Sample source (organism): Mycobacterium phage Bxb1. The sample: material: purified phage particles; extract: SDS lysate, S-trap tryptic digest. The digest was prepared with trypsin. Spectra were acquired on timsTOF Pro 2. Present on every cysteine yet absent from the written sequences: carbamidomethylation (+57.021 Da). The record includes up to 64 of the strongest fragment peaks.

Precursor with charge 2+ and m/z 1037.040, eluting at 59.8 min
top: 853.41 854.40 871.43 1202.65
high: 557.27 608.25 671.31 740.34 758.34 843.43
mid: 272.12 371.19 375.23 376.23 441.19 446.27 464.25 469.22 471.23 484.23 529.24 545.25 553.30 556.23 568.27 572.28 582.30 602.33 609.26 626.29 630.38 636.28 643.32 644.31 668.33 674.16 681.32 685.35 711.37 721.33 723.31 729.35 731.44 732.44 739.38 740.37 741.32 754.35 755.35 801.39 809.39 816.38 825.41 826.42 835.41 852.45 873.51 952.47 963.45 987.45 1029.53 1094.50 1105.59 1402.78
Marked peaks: y3 +SIR 375.23 | y4 +A 446.27 | y6 +AI 630.38 | y7 +T 731.44 | y9 +AA 873.51 | y11 +TM 1105.59 | y11++ 553.30 | y12 +P 1202.65 | y14 +SI 1402.78 | b3 +AAE 272.12 | b4 +V 371.19 | b5 +W 557.27 | b6 +N 671.31 | b7 +S 758.34 | b8 +I 871.43 | y16-NH3++ 843.43 | b7-H2O 740.34 | b7-NH3 741.32 | b8-H2O 853.41 | b8-NH3 854.40 | a6 643.32 | int EVWN 529.24
Best candidate: AAEVWNSIPTMAATAIASIR (prob. 99%)
Calculated mass: 2072.0725 Da
Matched intensity: 64%
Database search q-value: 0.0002
Order taken from the database: A1-E3, T10-M11, A15-I16, S18-R20